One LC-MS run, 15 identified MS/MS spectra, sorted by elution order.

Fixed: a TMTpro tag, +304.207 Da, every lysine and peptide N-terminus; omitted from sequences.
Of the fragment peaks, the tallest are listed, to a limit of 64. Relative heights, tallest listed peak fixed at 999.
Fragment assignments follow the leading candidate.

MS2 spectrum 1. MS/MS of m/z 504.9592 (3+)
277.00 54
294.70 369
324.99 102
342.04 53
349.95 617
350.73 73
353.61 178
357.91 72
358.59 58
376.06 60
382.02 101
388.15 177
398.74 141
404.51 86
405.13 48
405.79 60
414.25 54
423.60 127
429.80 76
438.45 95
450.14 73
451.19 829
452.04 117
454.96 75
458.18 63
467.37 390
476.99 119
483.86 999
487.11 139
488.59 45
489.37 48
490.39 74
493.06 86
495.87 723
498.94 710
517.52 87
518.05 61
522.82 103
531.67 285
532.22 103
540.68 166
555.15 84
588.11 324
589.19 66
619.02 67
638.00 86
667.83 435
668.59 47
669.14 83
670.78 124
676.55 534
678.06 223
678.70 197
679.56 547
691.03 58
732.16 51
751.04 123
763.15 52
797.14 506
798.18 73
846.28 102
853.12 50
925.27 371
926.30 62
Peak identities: [(451.19, "y1 +K"), (588.11, "y2 +H"), (294.70, "y2++"), (358.59, "y3++ +Q"), (423.60, "y4++ +E"), (555.15, "b2 +SY"), (797.14, "b4 +LE"), (925.27, "b5 +Q"), (531.67, "b6++ +H"), (522.82, "b6-H2O++"), (498.94, "precursor-H2O+++"), (452.04, "y1 iso1"), (589.19, "y2 iso1"), (798.18, "b4 iso1"), (926.30, "b5 iso1")]
Proposed peptide: SYLEQHK (confidence 90%)
Mass error: -2.3 ppm

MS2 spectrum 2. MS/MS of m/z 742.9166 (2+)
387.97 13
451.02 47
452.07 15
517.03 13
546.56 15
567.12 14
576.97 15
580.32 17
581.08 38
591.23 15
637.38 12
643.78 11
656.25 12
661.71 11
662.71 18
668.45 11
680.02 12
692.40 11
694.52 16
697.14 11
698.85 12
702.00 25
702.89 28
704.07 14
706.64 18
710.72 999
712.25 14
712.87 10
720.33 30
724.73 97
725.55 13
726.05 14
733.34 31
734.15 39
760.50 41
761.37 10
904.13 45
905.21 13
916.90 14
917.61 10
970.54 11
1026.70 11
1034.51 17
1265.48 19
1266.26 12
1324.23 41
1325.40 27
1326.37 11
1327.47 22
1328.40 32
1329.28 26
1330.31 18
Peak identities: [(451.02, "y1 +K"), (581.08, "b2 +M(+15.99)E")]
Proposed peptide: M(+15.99)EPNIEK (confidence 90%)
Mass error: -1.0 ppm

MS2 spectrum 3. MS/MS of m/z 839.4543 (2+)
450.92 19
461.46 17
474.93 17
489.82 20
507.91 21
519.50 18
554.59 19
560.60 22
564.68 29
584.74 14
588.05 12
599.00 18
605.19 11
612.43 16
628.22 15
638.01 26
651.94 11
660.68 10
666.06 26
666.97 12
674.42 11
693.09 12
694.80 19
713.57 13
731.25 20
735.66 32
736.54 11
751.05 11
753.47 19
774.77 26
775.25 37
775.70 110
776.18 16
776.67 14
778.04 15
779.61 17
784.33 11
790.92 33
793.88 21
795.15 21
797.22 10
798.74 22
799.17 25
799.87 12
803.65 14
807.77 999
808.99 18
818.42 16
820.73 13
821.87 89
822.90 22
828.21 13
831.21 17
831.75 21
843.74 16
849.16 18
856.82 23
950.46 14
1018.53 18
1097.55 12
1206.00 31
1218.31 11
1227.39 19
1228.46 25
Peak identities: [(564.68, "y2 +IK"), (821.87, "y5 +GVT"), (822.90, "y5 iso1")]
Proposed peptide: M(+15.99)EEM(+15.99)GVTIK (confidence 90%)
Mass error: -2.0 ppm

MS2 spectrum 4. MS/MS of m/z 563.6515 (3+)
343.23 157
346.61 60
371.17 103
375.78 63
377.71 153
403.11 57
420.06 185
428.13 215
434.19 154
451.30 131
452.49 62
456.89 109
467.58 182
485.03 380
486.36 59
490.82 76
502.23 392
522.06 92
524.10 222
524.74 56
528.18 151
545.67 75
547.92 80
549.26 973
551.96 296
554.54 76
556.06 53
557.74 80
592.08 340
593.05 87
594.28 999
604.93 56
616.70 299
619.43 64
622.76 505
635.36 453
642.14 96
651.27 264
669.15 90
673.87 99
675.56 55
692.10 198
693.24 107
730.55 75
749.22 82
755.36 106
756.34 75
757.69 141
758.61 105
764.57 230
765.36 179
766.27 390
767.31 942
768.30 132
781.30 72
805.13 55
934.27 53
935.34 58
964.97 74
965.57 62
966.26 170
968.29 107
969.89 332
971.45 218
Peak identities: [(451.30, "y1 +K"), (635.36, "y3 +LA"), (619.43, "y9++"), (755.36, "b4"), (730.55, "y4-H2O"), (557.74, "precursor-H2O+++")]
Proposed peptide: M(+15.99)ESSEGLLAK (confidence 90%)
Mass error: +0.9 ppm

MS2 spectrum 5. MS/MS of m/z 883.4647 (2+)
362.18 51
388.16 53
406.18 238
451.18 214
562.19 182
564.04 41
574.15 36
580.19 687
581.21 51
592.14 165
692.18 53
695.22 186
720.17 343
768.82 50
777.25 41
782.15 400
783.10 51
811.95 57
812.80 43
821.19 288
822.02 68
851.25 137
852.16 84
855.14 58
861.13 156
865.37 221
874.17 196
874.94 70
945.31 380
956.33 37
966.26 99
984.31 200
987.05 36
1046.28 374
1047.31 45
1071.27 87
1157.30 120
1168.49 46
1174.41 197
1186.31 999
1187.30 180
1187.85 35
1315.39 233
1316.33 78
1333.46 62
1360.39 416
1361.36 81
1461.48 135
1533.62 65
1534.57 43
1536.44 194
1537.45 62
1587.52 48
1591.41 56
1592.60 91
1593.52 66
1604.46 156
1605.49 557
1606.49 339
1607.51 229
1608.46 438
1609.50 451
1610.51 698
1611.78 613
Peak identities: [(451.18, "y1 +K"), (580.19, "y2 +E"), (695.22, "y3 +D"), (782.15, "y4 +S"), (945.31, "y5 +Y"), (1046.28, "y6 +T"), (1174.41, "y7 +Q"), (1360.39, "y8 +W"), (406.18, "b1 +T"), (592.14, "b2 +W"), (720.17, "b3 +Q"), (821.19, "b4 +T"), (984.31, "b5 +Y"), (1071.27, "b6 +S"), (1186.31, "b7 +D"), (1315.39, "b8 +E"), (562.19, "y2-H2O"), (1157.30, "y7-NH3"), (574.15, "b2-H2O"), (966.26, "b5-H2O"), (1168.49, "b7-H2O"), (564.04, "a2"), (692.18, "a3"), (956.33, "a5"), (874.17, "precursor-H2O++"), (581.21, "y2 iso1"), (783.10, "y4 iso1"), (822.02, "b4 iso1"), (1047.31, "y6 iso1"), (1187.30, "b7 iso1"), (1316.33, "b8 iso1"), (1361.36, "y8 iso1")]
Proposed peptide: TWQTYSDEK (confidence 99%)
Mass error: -1.8 ppm

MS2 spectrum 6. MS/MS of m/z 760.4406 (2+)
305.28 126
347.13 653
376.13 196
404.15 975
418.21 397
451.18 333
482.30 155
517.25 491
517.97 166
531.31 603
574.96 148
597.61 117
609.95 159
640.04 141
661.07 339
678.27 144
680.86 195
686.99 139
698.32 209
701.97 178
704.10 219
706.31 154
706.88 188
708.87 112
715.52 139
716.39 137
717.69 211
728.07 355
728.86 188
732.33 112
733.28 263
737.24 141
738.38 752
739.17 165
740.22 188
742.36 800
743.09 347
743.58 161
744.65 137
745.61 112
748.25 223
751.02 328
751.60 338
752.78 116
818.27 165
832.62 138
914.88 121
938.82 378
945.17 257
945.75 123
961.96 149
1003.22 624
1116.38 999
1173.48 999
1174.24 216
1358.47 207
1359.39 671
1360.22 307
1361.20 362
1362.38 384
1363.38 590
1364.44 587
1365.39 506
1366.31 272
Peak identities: [(347.13, "y3 +TAR"), (574.96, "y5 +LD"), (818.27, "y8 +SGV"), (1003.22, "y10 +GQ"), (1116.38, "y11 +I"), (404.15, "b1 +V"), (517.25, "b2 +I"), (1173.48, "b9"), (376.13, "a1"), (751.60, "precursor-H2O++")]
Proposed peptide: VIGQSGVLDTAR (confidence 90%)
Mass error: -1.6 ppm

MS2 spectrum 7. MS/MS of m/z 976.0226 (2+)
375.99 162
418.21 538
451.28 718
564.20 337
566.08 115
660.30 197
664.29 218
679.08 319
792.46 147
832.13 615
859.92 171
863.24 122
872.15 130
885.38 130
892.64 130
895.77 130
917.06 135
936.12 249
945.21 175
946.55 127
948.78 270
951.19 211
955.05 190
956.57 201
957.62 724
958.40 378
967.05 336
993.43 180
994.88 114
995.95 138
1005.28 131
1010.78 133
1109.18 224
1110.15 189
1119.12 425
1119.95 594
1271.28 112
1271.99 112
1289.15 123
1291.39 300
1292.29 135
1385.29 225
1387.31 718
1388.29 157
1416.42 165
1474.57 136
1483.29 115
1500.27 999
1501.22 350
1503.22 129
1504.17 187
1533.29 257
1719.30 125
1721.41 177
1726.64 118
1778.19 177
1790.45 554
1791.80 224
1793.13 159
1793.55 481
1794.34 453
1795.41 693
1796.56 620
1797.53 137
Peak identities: [(451.28, "y1 +K"), (566.08, "y2 +D"), (679.08, "y3 +L"), (1005.28, "y5 +YY"), (1119.12, "y7 +GG"), (1291.39, "y9 +GD"), (1533.29, "y11 +NQ"), (418.21, "b1 +I"), (660.30, "b3 +NQ"), (832.13, "b5 +GD"), (1109.18, "b8 +GGY"), (1385.29, "b10 +YL"), (1500.27, "b11 +D"), (872.15, "b6-NH3"), (1483.29, "b11-NH3"), (967.05, "precursor-H2O++"), (1110.15, "b8 iso1"), (1292.29, "y9 iso1"), (1501.22, "b11 iso1")]
Proposed peptide: INQGDGGYYLDK (confidence 99%)
Mass error: -1.9 ppm

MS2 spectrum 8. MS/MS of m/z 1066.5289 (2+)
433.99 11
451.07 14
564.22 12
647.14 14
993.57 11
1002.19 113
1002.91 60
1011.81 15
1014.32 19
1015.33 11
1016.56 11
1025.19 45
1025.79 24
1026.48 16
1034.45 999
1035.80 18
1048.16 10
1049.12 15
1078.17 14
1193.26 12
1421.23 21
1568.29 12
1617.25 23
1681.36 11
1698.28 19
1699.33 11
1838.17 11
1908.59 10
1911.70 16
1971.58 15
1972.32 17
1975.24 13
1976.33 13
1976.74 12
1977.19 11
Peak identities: [(1421.23, "b10")]
Proposed peptide: EAM(+15.99)TGEDFGYM(+15.99)LK (confidence 90%)
Mass error: -1.4 ppm

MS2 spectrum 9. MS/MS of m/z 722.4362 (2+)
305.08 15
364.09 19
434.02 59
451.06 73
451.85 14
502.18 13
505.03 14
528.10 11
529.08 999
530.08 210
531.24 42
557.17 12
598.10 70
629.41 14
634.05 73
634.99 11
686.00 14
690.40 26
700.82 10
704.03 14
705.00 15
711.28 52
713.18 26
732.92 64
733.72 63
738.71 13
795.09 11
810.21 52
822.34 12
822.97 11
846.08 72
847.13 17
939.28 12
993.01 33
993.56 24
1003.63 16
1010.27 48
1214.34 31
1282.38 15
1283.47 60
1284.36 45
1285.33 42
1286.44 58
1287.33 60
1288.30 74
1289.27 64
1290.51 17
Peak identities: [(451.06, "y1 +K"), (598.10, "y2 +F"), (711.28, "y3 +L"), (810.21, "y4 +V"), (1010.27, "y6 +AE"), (634.05, "b3 +EAE"), (846.08, "b5 +VL"), (713.18, "precursor-H2O++"), (634.99, "b3 iso1"), (847.13, "b5 iso1")]
Proposed peptide: EAEVLFK (confidence 99%)
Mass error: -3.6 ppm
Taxon: Bacillus phage

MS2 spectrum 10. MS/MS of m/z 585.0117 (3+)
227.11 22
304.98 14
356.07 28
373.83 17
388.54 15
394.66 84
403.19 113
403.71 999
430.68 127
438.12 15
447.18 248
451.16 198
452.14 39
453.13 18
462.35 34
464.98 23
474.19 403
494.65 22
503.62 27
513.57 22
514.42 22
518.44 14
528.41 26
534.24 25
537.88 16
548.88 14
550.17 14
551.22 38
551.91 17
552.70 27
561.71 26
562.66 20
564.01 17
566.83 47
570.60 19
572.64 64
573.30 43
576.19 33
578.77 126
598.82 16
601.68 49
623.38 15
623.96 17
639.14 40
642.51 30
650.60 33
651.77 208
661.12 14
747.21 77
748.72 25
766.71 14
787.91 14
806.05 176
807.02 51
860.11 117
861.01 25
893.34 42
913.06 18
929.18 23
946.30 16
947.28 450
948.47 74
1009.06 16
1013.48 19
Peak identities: [(451.16, "y1 +K"), (806.05, "y4 +PEE"), (403.71, "y4++"), (893.34, "y5 +S"), (447.18, "y5++"), (503.62, "y6++ +L"), (747.21, "b4"), (860.11, "b5 +L"), (430.68, "b5++"), (947.28, "b6 +S"), (474.19, "b6++"), (651.77, "b9++ +PEE"), (452.14, "y1 iso1"), (807.02, "y4 iso1"), (861.01, "b5 iso1"), (948.47, "b6 iso1")]
Proposed peptide: SLELLSPEEK (confidence 90%)
Mass error: -1.9 ppm

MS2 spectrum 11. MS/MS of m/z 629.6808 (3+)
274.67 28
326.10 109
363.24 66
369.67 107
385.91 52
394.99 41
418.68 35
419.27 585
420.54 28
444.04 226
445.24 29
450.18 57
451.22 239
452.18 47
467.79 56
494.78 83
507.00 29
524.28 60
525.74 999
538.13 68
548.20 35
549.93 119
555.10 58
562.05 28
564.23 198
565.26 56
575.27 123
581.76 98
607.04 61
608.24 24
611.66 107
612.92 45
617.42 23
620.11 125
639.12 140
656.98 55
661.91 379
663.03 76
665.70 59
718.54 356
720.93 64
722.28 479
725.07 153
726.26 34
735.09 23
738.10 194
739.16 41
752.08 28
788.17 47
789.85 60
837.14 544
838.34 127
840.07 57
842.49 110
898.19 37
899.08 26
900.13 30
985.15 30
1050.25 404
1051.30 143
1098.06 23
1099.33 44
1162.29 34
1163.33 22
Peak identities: [(444.04, "y4"), (725.07, "y7 +PAL"), (840.07, "y8 +D"), (420.54, "y8++"), (1050.25, "y10 +PL"), (525.74, "y10++"), (738.10, "b5"), (369.67, "b5++"), (837.14, "b6 +V"), (419.27, "b6++"), (524.28, "b8++ +PL"), (1162.29, "b9 +D"), (581.76, "b9++"), (665.70, "b11++ +PA"), (722.28, "b12++ +L"), (575.27, "y11++ or b4"), (726.26, "y7 iso1"), (739.16, "b5 iso1"), (1051.30, "y10 iso1"), (1163.33, "b9 iso1")]
Proposed peptide: AGAAYVPLDPALPGDR (confidence 90%)
Mass error: -0.9 ppm

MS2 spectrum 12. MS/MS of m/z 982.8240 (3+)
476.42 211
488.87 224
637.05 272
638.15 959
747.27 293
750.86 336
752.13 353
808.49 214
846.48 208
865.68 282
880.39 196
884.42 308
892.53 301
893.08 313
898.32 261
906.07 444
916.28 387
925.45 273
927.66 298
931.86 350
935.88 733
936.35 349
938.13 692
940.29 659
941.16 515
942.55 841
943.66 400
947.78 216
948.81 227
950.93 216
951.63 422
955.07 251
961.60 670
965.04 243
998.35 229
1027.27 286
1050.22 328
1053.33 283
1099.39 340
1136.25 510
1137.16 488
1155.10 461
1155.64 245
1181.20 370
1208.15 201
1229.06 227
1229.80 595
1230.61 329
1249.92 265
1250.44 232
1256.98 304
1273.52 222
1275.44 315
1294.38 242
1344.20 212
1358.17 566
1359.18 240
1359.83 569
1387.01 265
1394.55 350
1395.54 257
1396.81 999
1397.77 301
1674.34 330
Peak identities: [(488.87, "y4"), (936.35, "y8"), (1136.25, "y10 +SL"), (1273.52, "y11 +H"), (637.05, "y11++"), (1155.10, "y21++"), (638.15, "b3 +GIY"), (906.07, "b14++"), (1229.80, "b20++"), (1358.17, "b22++ +QE"), (1387.01, "b23++ +G")]
Proposed peptide: GIYPSSANYSTDLHSLGQYVQEGR (confidence 90%)
Mass error: +0.7 ppm

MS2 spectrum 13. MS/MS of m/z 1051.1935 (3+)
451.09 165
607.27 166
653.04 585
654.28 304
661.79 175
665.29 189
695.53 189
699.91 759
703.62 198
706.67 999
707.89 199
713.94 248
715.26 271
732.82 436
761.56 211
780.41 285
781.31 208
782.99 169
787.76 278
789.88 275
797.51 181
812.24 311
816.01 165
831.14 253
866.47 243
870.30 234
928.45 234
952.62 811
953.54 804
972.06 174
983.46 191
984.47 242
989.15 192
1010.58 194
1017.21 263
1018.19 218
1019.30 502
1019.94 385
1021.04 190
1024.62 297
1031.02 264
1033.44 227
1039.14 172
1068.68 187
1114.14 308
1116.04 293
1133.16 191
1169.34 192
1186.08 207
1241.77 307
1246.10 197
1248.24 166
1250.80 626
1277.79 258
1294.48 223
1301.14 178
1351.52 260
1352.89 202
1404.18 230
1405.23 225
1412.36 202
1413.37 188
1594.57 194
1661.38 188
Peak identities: [(451.09, "y1 +K"), (653.04, "y3 +SD"), (816.01, "y4 +Y"), (1017.21, "y6 +SN"), (1246.10, "y8 +ND"), (1404.18, "y10 +GT"), (870.30, "y13++ +FTS"), (1019.30, "y16++ +ANL"), (1068.68, "y17++ +V"), (1412.36, "b11"), (706.67, "b11++"), (780.41, "b12++ +F"), (831.14, "b13++ +T"), (812.24, "b5-H2O"), (1405.23, "y10 iso1"), (1413.37, "b11 iso1")]
Proposed peptide: IAEDPQGVANLFTSGTNDSNYSDK (confidence 90%)
Mass error: -0.5 ppm

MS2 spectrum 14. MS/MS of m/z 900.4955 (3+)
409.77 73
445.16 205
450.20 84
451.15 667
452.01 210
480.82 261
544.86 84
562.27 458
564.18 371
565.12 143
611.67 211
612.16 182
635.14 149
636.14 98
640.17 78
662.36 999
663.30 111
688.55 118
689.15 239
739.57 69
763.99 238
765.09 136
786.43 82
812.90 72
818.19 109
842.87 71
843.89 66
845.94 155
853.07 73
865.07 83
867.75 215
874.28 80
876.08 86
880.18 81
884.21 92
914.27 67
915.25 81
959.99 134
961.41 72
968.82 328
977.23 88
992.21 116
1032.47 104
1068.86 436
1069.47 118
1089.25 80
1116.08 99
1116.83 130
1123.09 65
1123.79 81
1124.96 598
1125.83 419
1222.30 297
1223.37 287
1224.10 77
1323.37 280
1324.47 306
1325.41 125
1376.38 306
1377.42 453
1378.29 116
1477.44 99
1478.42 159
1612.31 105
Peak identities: [(451.15, "y1 +K"), (564.18, "y2 +L"), (635.14, "y3 +A"), (763.99, "y4 +E"), (992.21, "y6 +DI"), (640.17, "y9++ +ESA"), (1376.38, "y10 +P"), (689.15, "y10++"), (1477.44, "y11 +T"), (739.57, "y11++"), (818.19, "b6"), (445.16, "b7++ +A"), (562.27, "b9++ +AY"), (1222.30, "b10 +V"), (611.67, "b10++"), (1323.37, "b11 +T"), (662.36, "b11++"), (968.82, "b17++"), (1068.86, "b19++ +EA"), (1124.96, "b20++ +L"), (452.01, "y1 iso1"), (565.12, "y2 iso1"), (765.09, "y4 iso1"), (1223.37, "b10 iso1")]
Proposed peptide: GGNTAIAAYVTPESADIEALK (confidence 99%)
Mass error: -1.0 ppm

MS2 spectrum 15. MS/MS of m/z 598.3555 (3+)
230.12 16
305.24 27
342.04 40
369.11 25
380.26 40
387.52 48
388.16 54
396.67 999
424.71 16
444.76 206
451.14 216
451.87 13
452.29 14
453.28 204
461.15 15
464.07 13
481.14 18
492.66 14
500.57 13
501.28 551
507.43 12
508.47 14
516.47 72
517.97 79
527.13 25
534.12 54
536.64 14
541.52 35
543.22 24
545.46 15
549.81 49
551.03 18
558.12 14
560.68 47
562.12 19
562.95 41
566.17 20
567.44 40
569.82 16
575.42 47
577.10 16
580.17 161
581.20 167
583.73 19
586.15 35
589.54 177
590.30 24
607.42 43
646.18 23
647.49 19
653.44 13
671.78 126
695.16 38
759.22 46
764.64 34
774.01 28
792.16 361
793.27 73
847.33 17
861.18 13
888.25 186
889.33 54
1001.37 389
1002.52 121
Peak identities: [(451.14, "y1 +K"), (580.17, "y2 +E"), (695.16, "y3 +D"), (792.16, "y4 +P"), (396.67, "y4++"), (453.28, "y5++ +L"), (646.18, "b3 +IDI"), (759.22, "b4 +I"), (444.76, "b5++ +E"), (1001.37, "b6 +L"), (501.28, "b6++"), (549.81, "b7++ +P"), (671.78, "b9++ +DE"), (888.25, "b5 or y5-NH3"), (793.27, "y4 iso1"), (1002.52, "b6 iso1")]
Proposed peptide: IDIIELPDEK (confidence 99%)
Mass error: -1.8 ppm

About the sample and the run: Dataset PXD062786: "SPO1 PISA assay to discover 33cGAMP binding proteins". Species of origin: Bacillus phage SPO1. The study asks which proteins in Bacillus phage SPO1-infected cell lysate bind the bacterial immune signal 3′3′-cGAMP, as part of discovering the anti-CBASS protein Acb4. Lysates were incubated with buffer, 3′3′-cGAMP or 3′3′-cGG, heated across a temperature gradient, and the soluble proteins were compared by TMT-multiplexed proteome integral solubility alteration (PISA) proteomics. Infected lysate plus ligand (200 µM) heated 48–58 °C; soluble fraction reduced, alkylated, precipitated, trypsin/LysC digested, TMTpro 16-plex labelled, pooled, high-pH fractionated (6); Orbitrap Eclipse with FAIMS, 180-min nanoLC, SPS-MS3 quantification. The peptides result from digestion with trypsin. Measured on Orbitrap Eclipse (CID). Fragments were measured at unit resolution, so match them within 0.5 m/z.